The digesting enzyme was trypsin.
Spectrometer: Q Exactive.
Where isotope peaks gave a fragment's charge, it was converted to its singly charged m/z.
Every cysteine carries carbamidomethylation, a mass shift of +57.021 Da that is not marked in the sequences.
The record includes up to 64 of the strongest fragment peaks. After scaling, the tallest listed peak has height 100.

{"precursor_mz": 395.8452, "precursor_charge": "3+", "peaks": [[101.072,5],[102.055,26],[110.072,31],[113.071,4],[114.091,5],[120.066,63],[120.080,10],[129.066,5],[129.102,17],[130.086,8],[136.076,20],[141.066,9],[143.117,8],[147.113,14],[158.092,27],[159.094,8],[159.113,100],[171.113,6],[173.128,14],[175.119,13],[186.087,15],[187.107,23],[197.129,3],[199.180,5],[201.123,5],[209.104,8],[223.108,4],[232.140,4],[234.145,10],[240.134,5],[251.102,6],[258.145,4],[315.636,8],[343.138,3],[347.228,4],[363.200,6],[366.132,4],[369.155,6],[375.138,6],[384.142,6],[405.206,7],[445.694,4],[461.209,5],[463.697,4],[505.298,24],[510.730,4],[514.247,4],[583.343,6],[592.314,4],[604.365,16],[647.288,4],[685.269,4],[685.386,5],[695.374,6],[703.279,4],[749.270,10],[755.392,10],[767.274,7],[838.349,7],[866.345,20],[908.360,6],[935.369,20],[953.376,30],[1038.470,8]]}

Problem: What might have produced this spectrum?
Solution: SVEM[Oxidation]HHESLT
Conf.: 0.85
Lower-ranked matches: SVEMH[Oxidation]HESLT 0.05; SVEMHH[Oxidation]ESLT 0.05
Positional isomers that this scan does not fully resolve.

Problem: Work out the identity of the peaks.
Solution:
102.055	y1-H2O
110.072	imm(H)
120.066	y1
159.113	a2
173.128	internal SL-CO
187.107	b2
201.123	internal SL
369.155	b6(2+)
838.349	a7
866.345	b7
935.369	b8-H2O
953.376	b8